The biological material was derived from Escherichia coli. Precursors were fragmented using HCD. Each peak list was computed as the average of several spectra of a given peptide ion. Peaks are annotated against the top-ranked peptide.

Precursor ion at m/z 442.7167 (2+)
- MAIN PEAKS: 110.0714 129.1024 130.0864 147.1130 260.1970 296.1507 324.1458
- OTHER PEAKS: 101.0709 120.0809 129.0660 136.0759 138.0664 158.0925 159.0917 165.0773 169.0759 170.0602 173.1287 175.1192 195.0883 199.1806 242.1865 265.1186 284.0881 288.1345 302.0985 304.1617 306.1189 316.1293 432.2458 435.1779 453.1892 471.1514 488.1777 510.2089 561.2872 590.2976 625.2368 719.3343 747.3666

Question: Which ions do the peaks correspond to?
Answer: 147.1130 = y1, 260.1970 = y2, 432.2458 = y4, 561.2872 = y5, 747.3666 = y6, 324.1458 = b2, 453.1892 = b3, 510.2089 = b4, 625.2368 = b5, 129.1024 = y1-H2O, 130.0864 = y1-NH3, 242.1865 = y2-H2O, 435.1779 = b3-H2O, 296.1507 = a2, 284.0881 = int EGD-H2O, 288.1345 = int WE-CO, 302.0985 = int EGD, 316.1293 = int WE, 488.1777 = int WEGD, 110.0714 = immonium H, 159.0917 = immonium W

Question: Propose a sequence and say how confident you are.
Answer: HWEGDIK (0.99)